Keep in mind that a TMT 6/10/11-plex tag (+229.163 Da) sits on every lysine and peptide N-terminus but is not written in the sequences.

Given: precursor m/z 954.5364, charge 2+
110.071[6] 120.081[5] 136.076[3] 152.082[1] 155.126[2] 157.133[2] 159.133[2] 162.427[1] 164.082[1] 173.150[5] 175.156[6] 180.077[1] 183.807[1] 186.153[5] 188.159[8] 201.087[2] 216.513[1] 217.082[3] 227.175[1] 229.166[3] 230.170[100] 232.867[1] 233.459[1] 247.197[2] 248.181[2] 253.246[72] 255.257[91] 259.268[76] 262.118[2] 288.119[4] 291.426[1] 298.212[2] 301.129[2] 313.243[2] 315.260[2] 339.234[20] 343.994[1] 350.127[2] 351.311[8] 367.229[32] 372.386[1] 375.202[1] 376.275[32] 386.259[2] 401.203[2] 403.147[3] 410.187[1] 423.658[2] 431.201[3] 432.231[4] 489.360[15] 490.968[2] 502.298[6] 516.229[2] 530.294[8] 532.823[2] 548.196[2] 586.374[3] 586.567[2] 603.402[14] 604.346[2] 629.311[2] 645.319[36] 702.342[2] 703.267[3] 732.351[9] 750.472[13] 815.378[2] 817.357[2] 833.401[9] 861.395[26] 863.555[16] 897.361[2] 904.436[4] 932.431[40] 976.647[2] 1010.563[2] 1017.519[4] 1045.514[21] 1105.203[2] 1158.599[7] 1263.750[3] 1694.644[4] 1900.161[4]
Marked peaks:
376.275	y(1)
489.360	y(2)
603.402	y(3)
750.472	y(4)
863.555	y(5)
976.647	y(6)
1263.750	y(9)
367.229	b(1)
530.294	b(2)
645.319	b(3)
732.351	b(4)
861.395	b(5)
932.431	b(6)
1045.514	b(7)
1158.599	b(8)
586.374	y(3)-17
339.234	a(1)
502.298	a(2)
833.401	a(5)
904.436	a(6)
1017.519	a(7)
288.119	internal SEA
298.212	internal AIL
375.202	internal LFN
401.203	internal SEAI
403.147	internal DSEA
110.071	H immonium
120.081	F immonium
136.076	Y immonium
230.170	intact tag
Peptide candidates:
  HYDSEAILFNIK	secure
Formula: C83[13C]8H140N18[15N]2O24
Theoretical neutral mass: 1907.0558 Da
Error: +1.3 ppm
Bond coverage: 11 of 11
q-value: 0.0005
From protein: p54 protein (p54, O49927)
Taxon: Pisum sativum
Measured neutral mass: 1907.058 Da

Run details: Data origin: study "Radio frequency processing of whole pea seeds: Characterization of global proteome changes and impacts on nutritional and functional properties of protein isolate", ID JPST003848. The sample was taken from Lathyrus oleraceus subsp. oleraceus. Sample details: material: seed protein isolate. Digested with trypsin. Instrument used: Q Exactive.